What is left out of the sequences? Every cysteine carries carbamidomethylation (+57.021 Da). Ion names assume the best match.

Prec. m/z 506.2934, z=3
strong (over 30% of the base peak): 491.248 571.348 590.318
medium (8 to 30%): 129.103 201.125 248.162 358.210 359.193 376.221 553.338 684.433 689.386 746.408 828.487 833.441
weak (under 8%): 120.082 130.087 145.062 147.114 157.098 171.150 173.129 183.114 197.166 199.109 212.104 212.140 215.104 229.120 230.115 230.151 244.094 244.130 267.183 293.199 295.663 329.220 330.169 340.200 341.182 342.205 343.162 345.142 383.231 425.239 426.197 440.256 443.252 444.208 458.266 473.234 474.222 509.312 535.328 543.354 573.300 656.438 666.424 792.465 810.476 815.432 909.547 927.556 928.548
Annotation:
590.318 y5
491.248 y4
571.348 b5
129.103 y1-H2O
359.193 y3-NH3
833.441 y8
746.408 y7
248.162 y2
358.210 y3-H2O
553.338 b5-H2O
828.487 b8
376.221 y3
684.433 b6
689.386 y6
201.125 internal TV
244.130 internal SGV
230.151 b2
458.266 b4
810.476 b8-H2O
173.129 internal TV-CO
244.094 internal DQ
666.424 b6-H2O
330.169 internal TVE
927.556 b9
147.114 y1
543.354 a5
444.208 internal VDQT
474.222 y4-NH3
443.252 internal TVEL
440.256 b4-H2O
343.162 internal VDQ
212.104 internal QT-H2O
342.205 internal VEL
130.087 y1-NH3
295.663 y5^2+
473.234 y4-H2O
229.120 internal VE
345.142 internal DQT
215.104 internal VD
183.114 internal TV-H2O
815.432 y8-H2O
157.098 internal GV
212.140 b2-H2O
230.115 internal QT
656.438 a6
329.220 b3
145.062 internal SG
909.547 b9-H2O
Matches:
  KTVELLSGVVDQTK - 99%
Modifications: none; Elemental formula: C66H117N17O23; Calculated monoisotopic mass: 1515.8508 Da; Precursor error: +5.0 ppm; Share of listed intensity explained: 90%; Cleavages seen: 12 of 13; Species: Homo sapiens; Neutral mass: 1515.858 Da; Order not shown by the fragments: K1-T2

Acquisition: The origin of the sample is Homo sapiens. Acquired with HCD fragmentation.